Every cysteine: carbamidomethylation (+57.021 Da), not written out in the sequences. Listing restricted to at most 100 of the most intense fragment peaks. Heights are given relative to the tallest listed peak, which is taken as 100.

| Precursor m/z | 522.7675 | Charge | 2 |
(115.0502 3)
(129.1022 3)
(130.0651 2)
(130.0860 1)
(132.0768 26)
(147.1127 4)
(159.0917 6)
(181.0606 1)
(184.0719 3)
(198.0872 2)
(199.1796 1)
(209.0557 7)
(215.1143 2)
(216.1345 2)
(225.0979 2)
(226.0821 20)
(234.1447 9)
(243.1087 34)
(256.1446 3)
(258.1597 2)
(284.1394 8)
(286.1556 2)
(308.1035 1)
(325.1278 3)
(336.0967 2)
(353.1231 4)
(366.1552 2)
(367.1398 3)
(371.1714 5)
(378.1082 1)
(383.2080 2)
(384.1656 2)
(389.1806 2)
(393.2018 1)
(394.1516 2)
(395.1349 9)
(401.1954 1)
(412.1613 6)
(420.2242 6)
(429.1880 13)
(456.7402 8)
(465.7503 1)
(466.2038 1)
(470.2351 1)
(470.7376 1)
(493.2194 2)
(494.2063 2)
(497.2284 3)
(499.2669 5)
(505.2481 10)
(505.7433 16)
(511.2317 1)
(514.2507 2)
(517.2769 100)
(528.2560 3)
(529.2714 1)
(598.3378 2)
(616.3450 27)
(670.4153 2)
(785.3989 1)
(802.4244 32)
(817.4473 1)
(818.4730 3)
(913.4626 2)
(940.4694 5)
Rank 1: NQWVPWSK
P(correct): 0.99
Could also be: none
Molecular formula: C50H69N13O12; Calculated monoisotopic mass: 1043.5189 Da; Intensity explained: 72%; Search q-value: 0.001; Measured neutral mass: 1043.520 Da
Identified fragments: 517.2769 y4, 243.1087 b2, 802.4244 y6, 616.3450 y5, 226.0821 b2-NH3, 429.1880 b3, 234.1447 y2, 284.1394 internal PW, 456.7402 y7-H2O²⁺, 159.0917 imm W, 412.1613 b3-NH3, 420.2242 y3, 499.2669 y4-H2O, 371.1714 internal PWS, 147.1127 y1, 256.1446 internal PW-CO, 528.2560 b4, 129.1022 y1-H2O, 598.3378 y5-H2O, 913.4626 y7-NH3, 215.1143 a2, 286.1556 internal WV, 258.1597 internal WV-CO, 225.0979 b2-H2O, 216.1345 y2-H2O, 514.2507 prec-NH3²⁺, 383.2080 internal WVP, 393.2018 y6-NH3²⁺, 785.3989 y6-NH3, 511.2317 b4-NH3, 470.2351 internal VPWS, 465.7503 y7²⁺, 130.0860 y1-NH3, 401.1954 a3

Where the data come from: Sample details: run type: standard; material: synthetic tryptic peptide pool. Instrument = Orbitrap Fusion ETD; fragmentation = HCD. Material: synthetic peptides.